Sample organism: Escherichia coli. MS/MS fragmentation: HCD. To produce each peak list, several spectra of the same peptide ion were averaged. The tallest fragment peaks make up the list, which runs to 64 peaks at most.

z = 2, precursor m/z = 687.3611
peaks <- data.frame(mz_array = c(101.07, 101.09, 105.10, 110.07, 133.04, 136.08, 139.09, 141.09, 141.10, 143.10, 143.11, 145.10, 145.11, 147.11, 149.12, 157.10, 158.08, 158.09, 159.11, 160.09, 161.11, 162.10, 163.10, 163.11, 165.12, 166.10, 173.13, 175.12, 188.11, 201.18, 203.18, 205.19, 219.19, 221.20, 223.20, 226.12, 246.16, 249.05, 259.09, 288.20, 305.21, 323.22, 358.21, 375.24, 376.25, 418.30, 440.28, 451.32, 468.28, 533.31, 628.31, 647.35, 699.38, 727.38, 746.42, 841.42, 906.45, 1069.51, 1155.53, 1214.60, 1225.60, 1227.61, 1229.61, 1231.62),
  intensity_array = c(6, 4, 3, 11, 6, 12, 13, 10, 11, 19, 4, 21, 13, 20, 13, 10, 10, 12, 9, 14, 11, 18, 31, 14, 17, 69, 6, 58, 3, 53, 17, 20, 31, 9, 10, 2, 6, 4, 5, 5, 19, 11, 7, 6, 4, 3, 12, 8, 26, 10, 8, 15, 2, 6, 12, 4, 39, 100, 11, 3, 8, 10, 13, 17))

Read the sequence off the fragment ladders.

The precursor ion at m/z 687.3611 carries charge 2+, so its neutral mass is 1372.708 Da.

Reading the y ions from the C-terminus, with water plus a proton (19.018) as the start:
y1 175.12: +156.10 = R
y2 288.20: +113.08 = L/I
y3 375.24: +87.04 = S
y5 533.31: +158.07 = a mass that would fit A + S, or G + T
y6 647.35: +114.04 = N
y7 746.42: +99.07 = V
y? 906.45: +160.03 = a mass that would fit C + G
From the end of the y ladder to the whole peptide (MH+): 467.26 = Y with the terminal +304.21

The b ions, taken from the N-terminus, build up from a proton (1.007):
b1 468.28: +467.27 = Y with the terminal +304.21
b? 628.31: +160.03 = a mass that would fit C + G
b? 727.38: +99.07 = V
b? 841.42: +114.04 = N

Reading, N- to C-terminus: [iTRAQ8plex]-Y[160.03]VN[158.07]SLR (unresolved stretches are given as masses). Each L may be isoleucine.

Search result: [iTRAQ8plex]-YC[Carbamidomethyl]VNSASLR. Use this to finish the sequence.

160.03 Da is C[Carbamidomethyl], whose residues add up to 160.031.
158.07 Da is SA, whose residues add up to 158.069.
The peptide's calculated mass is 1372.708 Da.

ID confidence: 99%
Fragment ions: 175.12: y1 +R | 288.20: y2 +L | 375.24: y3 +S | 533.31: y5 +SA | 647.35: y6 +N | 746.42: y7 +V | 906.45: y8 +C[Carbamidomethyl] | 468.28: b1 +[iTRAQ8plex]-Y | 628.31: b2 +C[Carbamidomethyl] | 727.38: b3 +V | 841.42: b4 +N | 158.09: y1-17 | 358.21: y3-17 | 440.28: a1 | 699.38: a3 | 133.04: imm. C(cam) | 136.08: imm. Y | 305.21: intact tag